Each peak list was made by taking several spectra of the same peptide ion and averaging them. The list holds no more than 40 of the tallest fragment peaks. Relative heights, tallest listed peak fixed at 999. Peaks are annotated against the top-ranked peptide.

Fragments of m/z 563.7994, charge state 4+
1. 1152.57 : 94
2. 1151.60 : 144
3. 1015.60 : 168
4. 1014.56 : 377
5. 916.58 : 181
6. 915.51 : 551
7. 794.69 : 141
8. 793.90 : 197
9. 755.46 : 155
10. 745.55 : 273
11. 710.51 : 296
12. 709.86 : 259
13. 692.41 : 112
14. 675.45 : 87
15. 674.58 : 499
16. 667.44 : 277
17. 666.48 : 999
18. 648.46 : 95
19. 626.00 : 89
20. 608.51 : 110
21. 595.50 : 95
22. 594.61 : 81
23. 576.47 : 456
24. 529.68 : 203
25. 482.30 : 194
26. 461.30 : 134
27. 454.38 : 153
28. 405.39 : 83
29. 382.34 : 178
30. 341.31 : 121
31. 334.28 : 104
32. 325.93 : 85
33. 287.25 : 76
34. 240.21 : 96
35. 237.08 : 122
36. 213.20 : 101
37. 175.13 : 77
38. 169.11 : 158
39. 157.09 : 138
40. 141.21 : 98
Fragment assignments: 175.13 (y1 +R), 461.30 (y4 +ANT), 608.51 (y5 +F), 755.46 (y6 +F), 915.51 (y7 +C[Carbamidomethyl]), 1014.56 (y8 +V), 1151.60 (y9 +H), 576.47 (y9++), 626.00 (y10++ +V), 674.58 (y11++ +P), 709.86 (y12++ +A), 793.90 (y14++ +PA), 529.68 (y14+++), 341.31 (b3 +ALR), 454.38 (b4 +L), 666.48 (b6 +PD), 382.34 (b7++ +P), 648.46 (b6-H2O), 157.09 (y1-H2O or a2), 745.55 (y13++ or b7-H2O), 667.44 (b6 isotope), 916.58 (y7 isotope), 1015.60 (y8 isotope), 1152.57 (y9 isotope)
Candidates:
1. ALRLPDPAAPVHVC[Carbamidomethyl]FFANTR: very strong
Mods: carbamidomethylation on C14
Formula: C102H158N30O26S
Residues whose order the peaks leave open: A1-R3, P5-D6, A17-T19

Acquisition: Source organism: Zea mays. Fragmentation was carried out by HCD. MS2 resolution: low (0.5 m/z tolerance).